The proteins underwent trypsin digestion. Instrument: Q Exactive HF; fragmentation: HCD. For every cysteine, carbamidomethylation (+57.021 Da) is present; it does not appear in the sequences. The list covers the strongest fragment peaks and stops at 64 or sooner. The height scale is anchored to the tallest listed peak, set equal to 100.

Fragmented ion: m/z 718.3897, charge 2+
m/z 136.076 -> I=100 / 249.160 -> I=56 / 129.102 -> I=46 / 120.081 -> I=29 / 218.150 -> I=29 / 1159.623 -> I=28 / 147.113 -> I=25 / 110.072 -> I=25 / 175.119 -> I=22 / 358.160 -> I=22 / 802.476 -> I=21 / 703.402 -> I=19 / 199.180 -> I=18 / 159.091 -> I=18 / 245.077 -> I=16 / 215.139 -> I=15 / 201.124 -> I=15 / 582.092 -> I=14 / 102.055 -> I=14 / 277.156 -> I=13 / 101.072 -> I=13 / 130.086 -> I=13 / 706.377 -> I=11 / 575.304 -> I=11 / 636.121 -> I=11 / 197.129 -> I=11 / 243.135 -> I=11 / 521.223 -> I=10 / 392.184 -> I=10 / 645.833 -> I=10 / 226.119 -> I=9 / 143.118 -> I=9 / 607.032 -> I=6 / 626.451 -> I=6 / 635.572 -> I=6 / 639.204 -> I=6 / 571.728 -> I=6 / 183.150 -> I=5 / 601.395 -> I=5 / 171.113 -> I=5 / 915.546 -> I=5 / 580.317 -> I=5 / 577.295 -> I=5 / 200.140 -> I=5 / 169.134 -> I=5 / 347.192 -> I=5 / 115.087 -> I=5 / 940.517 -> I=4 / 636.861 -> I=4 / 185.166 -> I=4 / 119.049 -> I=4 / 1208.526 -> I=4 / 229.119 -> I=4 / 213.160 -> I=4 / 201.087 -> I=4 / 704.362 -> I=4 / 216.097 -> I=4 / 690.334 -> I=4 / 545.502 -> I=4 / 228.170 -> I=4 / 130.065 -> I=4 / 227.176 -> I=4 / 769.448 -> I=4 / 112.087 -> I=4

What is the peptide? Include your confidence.
YLDEIVKEVEAK
Conf.: almost certain, 99%
Could also be: none

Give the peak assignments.
y1: 147.113
y2: 218.150
y3: 347.192
y5: 575.304
y6: 703.402
y7: 802.476
y8: 915.546
y10: 1159.623
y10++: 580.317
y11++: 636.861
b2: 277.156
b3: 392.184
b4: 521.223
y1-H2O: 129.102
y1-NH3: 130.086
y2-H2O: 200.140
y2-NH3: 201.124
a2: 249.160
int. IV-CO: 185.166
int. EA: 201.087
int. IV: 213.160
int. EI-CO: 215.139
int. VK: 228.170
int. LD: 229.119
int. EI: 243.135
int. DE: 245.077
int. LDE: 358.160
immonium E: 102.055
immonium Y: 136.076